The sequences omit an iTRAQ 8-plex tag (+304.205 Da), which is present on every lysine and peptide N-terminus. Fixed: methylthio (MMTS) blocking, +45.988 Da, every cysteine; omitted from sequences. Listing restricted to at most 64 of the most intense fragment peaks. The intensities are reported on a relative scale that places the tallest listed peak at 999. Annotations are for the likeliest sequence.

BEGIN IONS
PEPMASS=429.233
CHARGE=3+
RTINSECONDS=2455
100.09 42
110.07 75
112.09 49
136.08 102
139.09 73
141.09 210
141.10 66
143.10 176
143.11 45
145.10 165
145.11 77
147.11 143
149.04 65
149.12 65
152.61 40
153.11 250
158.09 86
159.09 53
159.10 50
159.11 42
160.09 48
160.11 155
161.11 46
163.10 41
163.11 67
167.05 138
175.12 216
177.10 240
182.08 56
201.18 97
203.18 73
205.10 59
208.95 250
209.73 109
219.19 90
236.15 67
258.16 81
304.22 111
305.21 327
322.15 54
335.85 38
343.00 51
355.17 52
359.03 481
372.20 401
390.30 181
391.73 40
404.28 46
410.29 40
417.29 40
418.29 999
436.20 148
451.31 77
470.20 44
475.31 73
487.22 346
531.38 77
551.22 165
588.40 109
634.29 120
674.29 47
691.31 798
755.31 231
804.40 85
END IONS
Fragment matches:
112.09,imm R-NH3
158.09,y1-NH3+
175.12,y1+
258.16,y2-CH4SO+
322.15,y2+
372.20,y3-CH4SO+
390.30,a1+
418.29,b1+
436.20,y3+
487.22,y4-CH4SO+
531.38,b2+
551.22,y4+
588.40,b3+
634.29,y5-CH4SO+
691.31,y6-CH4SO+
755.31,y6+
804.40,y7-CH4SO+
Likeliest peptide: IIGFDNM[+15.9949]R - near certain, 99%
Explained intensity: 47% | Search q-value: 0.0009

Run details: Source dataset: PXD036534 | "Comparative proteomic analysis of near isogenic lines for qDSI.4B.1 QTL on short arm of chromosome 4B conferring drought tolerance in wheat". Species of origin: Triticum aestivum. Sample conditions: strain: near-isogenic line pair qDSI.4B.1-8; material: flag leaf; time: 7 days after anthesis; fraction: 8. The protease used was trypsin. The peptides were measured on Q Exactive HF.